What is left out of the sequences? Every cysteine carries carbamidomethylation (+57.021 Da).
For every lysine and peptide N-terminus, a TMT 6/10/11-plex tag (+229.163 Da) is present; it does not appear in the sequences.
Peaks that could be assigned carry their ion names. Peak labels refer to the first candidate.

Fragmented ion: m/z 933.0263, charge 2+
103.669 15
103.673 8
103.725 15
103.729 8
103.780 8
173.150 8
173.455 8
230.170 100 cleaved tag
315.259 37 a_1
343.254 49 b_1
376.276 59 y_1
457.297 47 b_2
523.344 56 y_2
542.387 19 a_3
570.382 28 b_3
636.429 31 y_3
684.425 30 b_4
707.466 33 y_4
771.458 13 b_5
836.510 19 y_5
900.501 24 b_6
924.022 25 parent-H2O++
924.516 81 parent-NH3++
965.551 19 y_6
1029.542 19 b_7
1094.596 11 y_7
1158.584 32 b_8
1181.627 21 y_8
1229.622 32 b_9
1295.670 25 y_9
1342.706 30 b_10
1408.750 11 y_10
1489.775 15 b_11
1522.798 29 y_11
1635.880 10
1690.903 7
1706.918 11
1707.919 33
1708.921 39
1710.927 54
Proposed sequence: INLNSEEEALFK
ID confidence: very strong, 99%
Next best: nothing close
PTMs: only the fixed ones | Monoisotopic mass: 1864.0348 Da | Matched intensity: 80% | Bond coverage: 11 of 11 | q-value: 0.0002 | From protein: L-lactate dehydrogenase C chain (LDHC, P07864) | Measured neutral mass: 1864.038 Da

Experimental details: This sample is of Homo sapiens origin. Proteolysis was carried out with trypsin. Spectra were acquired by HCD fragmentation; the instrument was Orbitrap Fusion.